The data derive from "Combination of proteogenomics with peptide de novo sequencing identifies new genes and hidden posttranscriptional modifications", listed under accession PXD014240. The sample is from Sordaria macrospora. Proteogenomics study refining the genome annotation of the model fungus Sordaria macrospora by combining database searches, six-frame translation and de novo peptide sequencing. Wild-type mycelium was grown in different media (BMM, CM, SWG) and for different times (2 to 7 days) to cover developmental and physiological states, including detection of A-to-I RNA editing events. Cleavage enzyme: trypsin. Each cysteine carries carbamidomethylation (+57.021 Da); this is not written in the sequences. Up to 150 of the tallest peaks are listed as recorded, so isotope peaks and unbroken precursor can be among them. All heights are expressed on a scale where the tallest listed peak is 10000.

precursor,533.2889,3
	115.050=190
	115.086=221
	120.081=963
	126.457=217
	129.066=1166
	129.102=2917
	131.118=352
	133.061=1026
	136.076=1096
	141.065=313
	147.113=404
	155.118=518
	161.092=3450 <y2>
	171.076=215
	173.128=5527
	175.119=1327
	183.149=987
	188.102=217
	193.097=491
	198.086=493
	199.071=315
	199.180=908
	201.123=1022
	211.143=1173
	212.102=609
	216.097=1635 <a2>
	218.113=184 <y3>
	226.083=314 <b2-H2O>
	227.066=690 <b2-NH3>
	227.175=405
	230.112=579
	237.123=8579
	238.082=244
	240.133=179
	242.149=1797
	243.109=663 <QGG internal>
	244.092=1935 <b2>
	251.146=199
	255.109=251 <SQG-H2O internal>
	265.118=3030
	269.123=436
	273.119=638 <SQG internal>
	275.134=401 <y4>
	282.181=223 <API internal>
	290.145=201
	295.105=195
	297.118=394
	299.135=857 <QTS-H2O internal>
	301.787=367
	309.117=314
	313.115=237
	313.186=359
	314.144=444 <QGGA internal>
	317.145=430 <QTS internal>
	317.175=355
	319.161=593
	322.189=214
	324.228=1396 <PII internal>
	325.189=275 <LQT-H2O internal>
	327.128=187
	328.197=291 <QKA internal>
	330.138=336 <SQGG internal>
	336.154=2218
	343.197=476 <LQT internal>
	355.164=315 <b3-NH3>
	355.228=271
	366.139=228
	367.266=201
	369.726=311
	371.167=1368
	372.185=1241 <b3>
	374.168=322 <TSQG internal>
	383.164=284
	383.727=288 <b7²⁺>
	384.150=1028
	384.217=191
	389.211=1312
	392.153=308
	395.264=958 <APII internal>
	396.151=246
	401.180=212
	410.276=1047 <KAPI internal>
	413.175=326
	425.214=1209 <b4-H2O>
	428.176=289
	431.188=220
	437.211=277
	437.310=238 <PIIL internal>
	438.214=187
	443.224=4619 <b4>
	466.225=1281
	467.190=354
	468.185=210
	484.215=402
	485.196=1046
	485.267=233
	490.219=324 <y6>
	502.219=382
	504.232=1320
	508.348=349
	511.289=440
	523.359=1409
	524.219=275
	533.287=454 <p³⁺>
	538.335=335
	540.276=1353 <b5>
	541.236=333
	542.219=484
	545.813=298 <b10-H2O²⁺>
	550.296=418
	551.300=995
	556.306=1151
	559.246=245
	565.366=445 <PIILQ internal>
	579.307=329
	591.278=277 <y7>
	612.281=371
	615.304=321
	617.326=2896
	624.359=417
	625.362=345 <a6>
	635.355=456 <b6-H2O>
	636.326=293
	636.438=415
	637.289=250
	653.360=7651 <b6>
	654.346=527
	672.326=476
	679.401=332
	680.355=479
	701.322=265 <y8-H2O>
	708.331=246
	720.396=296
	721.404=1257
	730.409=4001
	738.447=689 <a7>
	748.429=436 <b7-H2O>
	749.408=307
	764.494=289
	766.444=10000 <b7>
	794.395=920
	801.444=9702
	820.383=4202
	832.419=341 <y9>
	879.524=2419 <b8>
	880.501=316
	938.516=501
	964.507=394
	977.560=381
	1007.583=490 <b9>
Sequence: DQKAPIILQTSQGGAA
Estimated confidence: 0.99
Mods: none
Matched intensity: 36%
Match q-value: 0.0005
Protein: Fructose-bisphosphate aldolase (SMACR_08213, A0A8S8ZDL3)
Species: Sordaria macrospora
Order taken from the database: D1-Q2, S11-Q12